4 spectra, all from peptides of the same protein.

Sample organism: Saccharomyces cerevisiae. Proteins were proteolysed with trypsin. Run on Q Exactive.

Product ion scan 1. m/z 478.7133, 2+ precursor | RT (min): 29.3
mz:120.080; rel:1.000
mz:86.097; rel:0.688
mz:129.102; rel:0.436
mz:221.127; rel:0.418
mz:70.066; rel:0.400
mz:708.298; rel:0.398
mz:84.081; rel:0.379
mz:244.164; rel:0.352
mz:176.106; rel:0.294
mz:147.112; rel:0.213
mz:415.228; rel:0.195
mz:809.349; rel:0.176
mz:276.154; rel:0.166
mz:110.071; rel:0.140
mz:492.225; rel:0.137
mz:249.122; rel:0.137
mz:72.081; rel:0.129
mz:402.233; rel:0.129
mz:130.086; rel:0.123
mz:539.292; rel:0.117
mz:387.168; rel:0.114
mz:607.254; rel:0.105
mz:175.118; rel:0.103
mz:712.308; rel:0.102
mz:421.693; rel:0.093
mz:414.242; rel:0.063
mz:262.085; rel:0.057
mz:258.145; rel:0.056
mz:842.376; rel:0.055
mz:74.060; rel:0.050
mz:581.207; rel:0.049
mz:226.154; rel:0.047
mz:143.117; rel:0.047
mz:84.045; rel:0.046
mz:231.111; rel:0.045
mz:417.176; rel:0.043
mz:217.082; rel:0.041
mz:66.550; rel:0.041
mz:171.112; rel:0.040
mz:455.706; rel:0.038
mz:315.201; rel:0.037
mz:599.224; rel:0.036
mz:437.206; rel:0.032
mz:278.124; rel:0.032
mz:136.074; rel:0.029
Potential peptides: {"FTTDSEEK": 0.99}
Fragment matches:
mz,ion
74.060,imm. T
84.045,imm. E-H2O
84.081,imm. K-NH3
120.080,imm. F
129.102,y1-H2O
130.086,y1-NH3
147.112,y1
217.082,internal-TD
221.127,a2
231.111,b2-H2O
249.122,b2
258.145,y2-H2O
276.154,y2
492.225,y4
607.254,y5
708.298,y6
809.349,y7

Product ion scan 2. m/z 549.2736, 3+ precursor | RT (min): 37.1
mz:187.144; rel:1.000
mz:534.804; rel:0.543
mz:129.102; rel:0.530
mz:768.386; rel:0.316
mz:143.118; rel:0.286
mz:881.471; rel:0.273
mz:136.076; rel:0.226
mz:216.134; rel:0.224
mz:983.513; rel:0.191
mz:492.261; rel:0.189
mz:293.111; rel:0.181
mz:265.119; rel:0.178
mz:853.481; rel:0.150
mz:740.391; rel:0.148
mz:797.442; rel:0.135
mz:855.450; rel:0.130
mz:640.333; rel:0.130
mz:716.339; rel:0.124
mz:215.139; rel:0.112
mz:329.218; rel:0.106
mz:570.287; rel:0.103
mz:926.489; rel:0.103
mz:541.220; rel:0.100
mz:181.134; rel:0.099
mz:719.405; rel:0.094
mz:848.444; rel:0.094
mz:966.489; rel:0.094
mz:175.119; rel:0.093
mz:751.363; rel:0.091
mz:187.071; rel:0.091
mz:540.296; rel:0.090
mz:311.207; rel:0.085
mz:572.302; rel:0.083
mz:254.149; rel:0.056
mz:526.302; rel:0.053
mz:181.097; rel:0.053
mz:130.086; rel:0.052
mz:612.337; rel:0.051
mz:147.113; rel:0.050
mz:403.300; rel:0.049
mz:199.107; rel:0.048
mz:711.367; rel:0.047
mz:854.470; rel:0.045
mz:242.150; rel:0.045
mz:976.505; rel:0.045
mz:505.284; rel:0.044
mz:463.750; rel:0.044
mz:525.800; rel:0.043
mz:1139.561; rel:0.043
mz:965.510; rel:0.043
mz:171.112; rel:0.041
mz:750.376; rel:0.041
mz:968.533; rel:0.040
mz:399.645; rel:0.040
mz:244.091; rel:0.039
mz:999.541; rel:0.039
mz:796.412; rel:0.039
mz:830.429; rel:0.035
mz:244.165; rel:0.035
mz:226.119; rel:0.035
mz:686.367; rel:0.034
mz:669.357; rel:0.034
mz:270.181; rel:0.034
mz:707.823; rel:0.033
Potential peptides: {"TIYEYQESNDKKK": 0.99}
Fragment matches:
mz,ion
129.102,y1-H2O
130.086,y1-NH3
136.076,imm. Y
147.113,y1
187.144,a2
215.139,b2
403.300,y3
570.287,y9^2
707.823,y11-NH3^2
716.339,y11^2
719.405,y6
830.429,y7-H2O
848.444,y7
976.505,y8
1139.561,y9

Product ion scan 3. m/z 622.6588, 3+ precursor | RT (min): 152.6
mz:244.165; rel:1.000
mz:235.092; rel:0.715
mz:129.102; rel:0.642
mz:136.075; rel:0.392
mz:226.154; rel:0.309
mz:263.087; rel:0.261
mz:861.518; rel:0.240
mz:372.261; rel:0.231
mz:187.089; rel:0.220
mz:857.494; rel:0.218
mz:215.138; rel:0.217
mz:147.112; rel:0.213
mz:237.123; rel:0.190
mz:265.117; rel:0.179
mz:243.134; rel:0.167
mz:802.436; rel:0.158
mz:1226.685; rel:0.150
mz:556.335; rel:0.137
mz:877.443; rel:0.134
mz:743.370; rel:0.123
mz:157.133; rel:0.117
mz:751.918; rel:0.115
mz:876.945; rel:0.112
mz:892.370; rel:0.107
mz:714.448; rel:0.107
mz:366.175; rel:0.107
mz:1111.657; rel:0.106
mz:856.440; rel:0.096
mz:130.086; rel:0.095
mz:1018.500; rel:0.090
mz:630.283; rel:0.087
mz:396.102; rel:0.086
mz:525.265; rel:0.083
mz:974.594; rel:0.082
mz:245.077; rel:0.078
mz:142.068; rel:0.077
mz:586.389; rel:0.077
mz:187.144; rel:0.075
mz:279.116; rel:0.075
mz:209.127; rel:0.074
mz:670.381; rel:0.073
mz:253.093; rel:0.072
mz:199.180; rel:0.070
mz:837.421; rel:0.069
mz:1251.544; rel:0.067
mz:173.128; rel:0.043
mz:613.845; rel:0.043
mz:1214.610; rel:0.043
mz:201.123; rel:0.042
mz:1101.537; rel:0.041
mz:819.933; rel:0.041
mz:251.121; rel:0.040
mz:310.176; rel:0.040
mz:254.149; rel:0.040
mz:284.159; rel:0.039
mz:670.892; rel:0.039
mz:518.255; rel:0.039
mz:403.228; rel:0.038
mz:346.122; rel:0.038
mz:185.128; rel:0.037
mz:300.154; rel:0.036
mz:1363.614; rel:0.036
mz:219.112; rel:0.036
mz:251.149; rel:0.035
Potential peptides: {"IC[Methylthio]TYIDHLFQTIKPK": 0.99}
Fragment matches:
mz,ion
129.102,y1-H2O
130.086,y1-NH3
136.075,imm. Y
147.112,y1
187.144,internal-TI-CO
215.138,internal-TI
226.154,y2-H2O
235.092,a2
237.123,internal-TY-CO
244.165,y2
245.077,b2-H2O
251.149,internal-HL
253.093,internal-DH
263.087,b2
265.117,internal-TY
346.122,b3-H2O
366.175,internal-IDH
372.261,y3
556.335,y9^2
586.389,y5
613.845,y10^2
670.381,y11^2
714.448,y6
751.918,y12^2
802.436,y13^2
861.518,y7
876.945,y14^2
877.443,y14^2 iso1
892.370,b7
974.594,y8
1111.657,y9
1226.685,y10
1363.614,b11-H2O

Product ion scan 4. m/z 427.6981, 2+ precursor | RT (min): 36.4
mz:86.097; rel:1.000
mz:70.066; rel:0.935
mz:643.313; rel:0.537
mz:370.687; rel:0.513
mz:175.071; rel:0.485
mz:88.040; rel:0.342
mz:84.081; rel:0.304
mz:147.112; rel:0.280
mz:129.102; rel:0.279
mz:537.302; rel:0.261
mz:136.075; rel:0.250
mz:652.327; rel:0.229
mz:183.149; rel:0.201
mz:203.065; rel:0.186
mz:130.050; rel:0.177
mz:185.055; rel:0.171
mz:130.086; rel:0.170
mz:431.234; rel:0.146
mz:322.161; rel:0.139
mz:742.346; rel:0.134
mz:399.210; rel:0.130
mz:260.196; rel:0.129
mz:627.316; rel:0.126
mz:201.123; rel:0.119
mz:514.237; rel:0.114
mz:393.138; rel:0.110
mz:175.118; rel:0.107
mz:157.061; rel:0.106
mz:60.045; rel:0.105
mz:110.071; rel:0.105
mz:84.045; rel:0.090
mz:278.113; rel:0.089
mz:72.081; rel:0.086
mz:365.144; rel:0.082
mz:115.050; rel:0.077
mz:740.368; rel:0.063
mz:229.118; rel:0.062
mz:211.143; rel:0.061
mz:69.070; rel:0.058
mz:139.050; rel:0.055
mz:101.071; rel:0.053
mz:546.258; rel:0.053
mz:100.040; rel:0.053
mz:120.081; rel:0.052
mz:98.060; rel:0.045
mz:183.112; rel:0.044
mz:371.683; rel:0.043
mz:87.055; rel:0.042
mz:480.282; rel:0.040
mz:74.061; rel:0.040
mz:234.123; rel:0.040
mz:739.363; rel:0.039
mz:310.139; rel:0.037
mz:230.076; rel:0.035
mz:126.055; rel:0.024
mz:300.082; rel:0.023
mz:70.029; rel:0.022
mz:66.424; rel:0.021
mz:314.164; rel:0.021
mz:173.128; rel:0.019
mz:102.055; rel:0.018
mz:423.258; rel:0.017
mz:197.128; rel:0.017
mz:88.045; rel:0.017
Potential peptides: {"DSDGGYIK": 0.99}
Fragment matches:
mz,ion
60.045,imm. S
84.081,imm. K-NH3
86.097,imm. L/I
88.040,a1
129.102,y1-H2O
130.086,y1-NH3
136.075,imm. Y
147.112,y1
175.071,a2
185.055,b2-H2O
203.065,b2
230.076,internal-DGG
260.196,y2
278.113,internal-GGY
300.082,b3-H2O
393.138,internal-DGGY
423.258,y3
480.282,y4
537.302,y5
652.327,y6
739.363,y7
Probable co-eluting peptide: IDLDSHR, 2+, precursor 428.22. Ions: y1 175.118, b2 229.118, y3 399.210, y4 514.237, y5 627.316, y6 742.346

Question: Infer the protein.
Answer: 5'-3' exoribonuclease 1 (XRN1, P22147).